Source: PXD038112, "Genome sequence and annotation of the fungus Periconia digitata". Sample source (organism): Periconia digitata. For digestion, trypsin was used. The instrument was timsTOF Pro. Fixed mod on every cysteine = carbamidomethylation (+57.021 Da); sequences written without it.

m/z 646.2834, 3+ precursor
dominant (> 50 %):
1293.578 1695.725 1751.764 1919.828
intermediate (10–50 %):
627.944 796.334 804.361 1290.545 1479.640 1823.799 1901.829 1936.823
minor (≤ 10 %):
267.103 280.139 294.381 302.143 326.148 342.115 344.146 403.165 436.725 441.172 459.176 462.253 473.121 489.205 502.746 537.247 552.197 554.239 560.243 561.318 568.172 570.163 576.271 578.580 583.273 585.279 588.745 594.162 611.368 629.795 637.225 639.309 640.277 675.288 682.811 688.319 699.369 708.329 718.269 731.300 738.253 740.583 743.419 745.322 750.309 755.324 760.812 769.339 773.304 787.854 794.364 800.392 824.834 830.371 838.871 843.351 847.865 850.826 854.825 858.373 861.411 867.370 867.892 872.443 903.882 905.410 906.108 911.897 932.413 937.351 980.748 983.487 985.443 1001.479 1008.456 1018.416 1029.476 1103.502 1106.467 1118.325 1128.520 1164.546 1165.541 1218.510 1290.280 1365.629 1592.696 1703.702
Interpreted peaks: y4 = 462.253; y5 +V = 561.318; y8 +SSH = 872.443; y8^2 = 436.725; y9 +E = 1001.479; y10 +Y = 1164.546; y11 +E = 1293.578; y12^2 +A = 682.811; y13 +D = 1479.640; y14^2 +Q = 804.361; y15^2 +S = 847.865; y16 +G = 1751.764; y17^2 +A = 911.897; b9 = 773.304; b16^2 = 787.854; b17 +E = 1703.702; y9-H2O = 983.487; y15-H2O^2 = 838.871; y16-H2O^2 = 867.370; y16-NH3^2 = 867.892; b6-NH3 = 441.172; b17-H2O^2 = 843.351; prec-H2O^3 = 640.277
Candidates:
#1 GGAGSQDAEYESSHVVESK 0.99
Modifications: none
Precursor error: -8.4 ppm
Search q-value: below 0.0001
Protein: GS catalytic domain-containing protein (PDIGIT_LOCUS12000, A0A9W4UP39)
Position in protein: 836-854
Precursor neutral mass: 1935.828 Da
Residues whose order the peaks leave open: S12-H14, S18-K19